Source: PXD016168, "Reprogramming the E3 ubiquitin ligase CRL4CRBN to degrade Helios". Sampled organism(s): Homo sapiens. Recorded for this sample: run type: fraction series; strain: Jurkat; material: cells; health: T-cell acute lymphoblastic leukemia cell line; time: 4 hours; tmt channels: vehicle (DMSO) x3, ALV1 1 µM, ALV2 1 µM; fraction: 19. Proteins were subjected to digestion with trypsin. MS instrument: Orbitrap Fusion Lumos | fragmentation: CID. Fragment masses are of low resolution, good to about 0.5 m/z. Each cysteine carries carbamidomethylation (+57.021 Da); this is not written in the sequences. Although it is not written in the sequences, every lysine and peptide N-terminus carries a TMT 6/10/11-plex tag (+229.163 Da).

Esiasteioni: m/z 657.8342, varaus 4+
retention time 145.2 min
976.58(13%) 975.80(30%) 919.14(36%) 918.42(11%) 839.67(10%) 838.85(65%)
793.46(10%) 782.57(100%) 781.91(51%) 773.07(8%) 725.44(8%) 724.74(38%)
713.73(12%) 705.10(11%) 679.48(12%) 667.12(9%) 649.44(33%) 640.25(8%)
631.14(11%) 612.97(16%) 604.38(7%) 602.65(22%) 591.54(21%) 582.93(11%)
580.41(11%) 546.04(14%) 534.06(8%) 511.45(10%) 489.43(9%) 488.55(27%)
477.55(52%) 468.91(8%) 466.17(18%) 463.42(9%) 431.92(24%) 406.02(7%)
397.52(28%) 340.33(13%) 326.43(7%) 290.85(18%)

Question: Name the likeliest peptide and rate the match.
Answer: HVNVNCLDDELDSFHDLK (0.99)

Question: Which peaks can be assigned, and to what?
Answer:
290.85 b_3++
340.33 b_4++
397.52 b_5++
466.17 b_2
477.55 b_6++
488.55 y_6++
534.06 b_7++
546.04 y_7++
580.41 b_3
591.54 b_8++
602.65 y_8++
604.38 y_3
612.97 y_13+++
667.12 y_9++
679.48 b_4
713.73 b_10++
724.74 y_10++
773.07 y_11-H2O++
781.91 y_11++
793.46 b_5
838.85 y_12++
918.42 y_13++
975.80 y_14++ or y_6

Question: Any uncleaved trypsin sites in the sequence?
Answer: No missed sites.

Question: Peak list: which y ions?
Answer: y3, y6, y7, y8, y9, y10, y11, y12 and y13.

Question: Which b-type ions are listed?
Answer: b2, b3, b4, b5, b6, b7, b8 and b10.

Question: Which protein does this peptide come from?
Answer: Coiled-coil domain-containing protein 138 (CCDC138, Q96M89), residues 84 to 101.